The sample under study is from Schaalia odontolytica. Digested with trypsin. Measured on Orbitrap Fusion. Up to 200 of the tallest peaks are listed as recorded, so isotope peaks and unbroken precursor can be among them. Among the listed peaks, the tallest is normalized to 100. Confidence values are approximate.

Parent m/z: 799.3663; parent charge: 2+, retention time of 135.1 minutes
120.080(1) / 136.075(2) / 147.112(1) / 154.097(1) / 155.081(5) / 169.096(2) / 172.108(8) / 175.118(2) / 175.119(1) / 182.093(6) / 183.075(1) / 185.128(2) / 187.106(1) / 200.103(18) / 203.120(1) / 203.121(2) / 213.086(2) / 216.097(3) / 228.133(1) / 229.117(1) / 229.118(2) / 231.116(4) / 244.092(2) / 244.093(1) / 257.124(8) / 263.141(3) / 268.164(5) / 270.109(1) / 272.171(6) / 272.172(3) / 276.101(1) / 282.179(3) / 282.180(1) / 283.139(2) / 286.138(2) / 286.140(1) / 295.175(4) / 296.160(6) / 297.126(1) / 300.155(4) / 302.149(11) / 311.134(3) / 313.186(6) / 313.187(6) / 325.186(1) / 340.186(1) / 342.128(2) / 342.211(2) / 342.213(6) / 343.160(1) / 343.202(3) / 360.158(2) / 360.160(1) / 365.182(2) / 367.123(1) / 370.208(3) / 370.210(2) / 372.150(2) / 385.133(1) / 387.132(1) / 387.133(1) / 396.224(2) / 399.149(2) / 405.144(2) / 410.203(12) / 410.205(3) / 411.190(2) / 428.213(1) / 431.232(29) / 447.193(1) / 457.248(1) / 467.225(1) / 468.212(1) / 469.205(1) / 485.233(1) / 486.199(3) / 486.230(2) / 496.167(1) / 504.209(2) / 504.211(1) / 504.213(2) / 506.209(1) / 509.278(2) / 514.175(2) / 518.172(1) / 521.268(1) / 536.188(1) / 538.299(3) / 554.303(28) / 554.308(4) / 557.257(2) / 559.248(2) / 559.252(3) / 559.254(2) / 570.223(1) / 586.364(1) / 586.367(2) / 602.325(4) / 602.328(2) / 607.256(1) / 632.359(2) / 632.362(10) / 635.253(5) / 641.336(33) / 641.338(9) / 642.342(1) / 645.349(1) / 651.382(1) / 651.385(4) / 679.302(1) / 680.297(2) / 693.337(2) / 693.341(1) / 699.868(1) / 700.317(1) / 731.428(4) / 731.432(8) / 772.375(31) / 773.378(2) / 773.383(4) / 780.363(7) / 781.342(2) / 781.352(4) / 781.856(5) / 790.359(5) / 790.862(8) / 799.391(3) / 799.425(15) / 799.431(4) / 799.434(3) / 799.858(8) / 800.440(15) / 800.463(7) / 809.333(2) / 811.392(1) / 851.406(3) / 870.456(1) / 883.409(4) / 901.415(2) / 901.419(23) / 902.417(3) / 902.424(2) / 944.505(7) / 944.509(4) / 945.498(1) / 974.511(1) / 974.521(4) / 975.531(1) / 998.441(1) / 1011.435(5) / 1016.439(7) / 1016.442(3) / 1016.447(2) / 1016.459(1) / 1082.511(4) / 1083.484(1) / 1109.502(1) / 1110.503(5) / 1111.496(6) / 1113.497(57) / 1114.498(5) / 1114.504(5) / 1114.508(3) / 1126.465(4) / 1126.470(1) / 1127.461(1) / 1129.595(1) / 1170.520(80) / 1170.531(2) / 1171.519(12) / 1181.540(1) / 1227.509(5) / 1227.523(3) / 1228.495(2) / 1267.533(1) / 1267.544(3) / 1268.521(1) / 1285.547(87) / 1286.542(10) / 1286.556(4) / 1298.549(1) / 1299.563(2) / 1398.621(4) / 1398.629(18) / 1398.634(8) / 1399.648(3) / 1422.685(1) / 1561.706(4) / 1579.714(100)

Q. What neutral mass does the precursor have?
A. The expression (m/z − 1.00728) × 2 evaluates to 1596.718 Da.

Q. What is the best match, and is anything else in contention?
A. QAIDGPDEMSPNAPR, 99%

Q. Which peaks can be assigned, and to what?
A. 175.118 = y(1); 272.172 = y(2); 457.248 = y(4); 554.303 = y(5); 641.336 = y(6); 772.375 = y(7); 901.419 = y(8); 1016.442 = y(9); 1113.497 = y(10); 557.257 = y(10)++; 1170.520 = y(11); 1285.547 = y(12); 1398.634 = y(13); 200.103 = b(2); 313.187 = b(3); 428.213 = b(4); 485.233 = b(5); 883.409 = y(8)-H2O; 998.441 = y(9)-H2O; 1267.544 = y(12)-H2O; 1268.521 = y(12)-NH3; 182.093 = b(2)-H2O; 183.075 = b(2)-NH3; 295.175 = b(3)-H2O; 296.160 = b(3)-NH3; 410.203 = b(4)-H2O; 411.190 = b(4)-NH3; 467.225 = b(5)-H2O; 468.212 = b(5)-NH3; 679.302 = b(7)-H2O; 809.333 = b(8)-NH3; 172.108 = a(2); 790.359 = precursor-H2O++; 155.081 = internal-GP; 169.096 = internal-AP; 185.128 = internal-AI; 213.086 = internal-PD; 229.118 = internal-ID; 270.109 = internal-DGP; 283.139 = internal-PNA; 286.140 = internal-IDG; 300.155 = internal-AID; 342.128 = internal-PDE; 385.133 = internal-DGPD; 399.149 = internal-GPDE; 642.342 = y(6) iso1; 773.378 = y(7) iso1; 773.383 = y(7) iso1; 790.862 = precursor-H2O++ iso1; 902.417 = y(8) iso1; 902.424 = y(8) iso1; 1114.498 = y(10) iso1; 1114.504 = y(10) iso1; 1114.508 = y(10) iso1; 1171.519 = y(11) iso1; 1286.542 = y(12) iso1; 1286.556 = y(12) iso1; 1399.648 = y(13) iso1

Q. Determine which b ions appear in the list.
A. b2, b3, b4 and b5.

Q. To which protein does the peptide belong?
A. Polyribonucleotide nucleotidyltransferase (pnp, A0A2X0VEI5), residues 573 to 587.

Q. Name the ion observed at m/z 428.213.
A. The signal at m/z 428.213 is annotated b(4): the first 4 residues (QAID), charge 1+.

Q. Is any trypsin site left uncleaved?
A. None.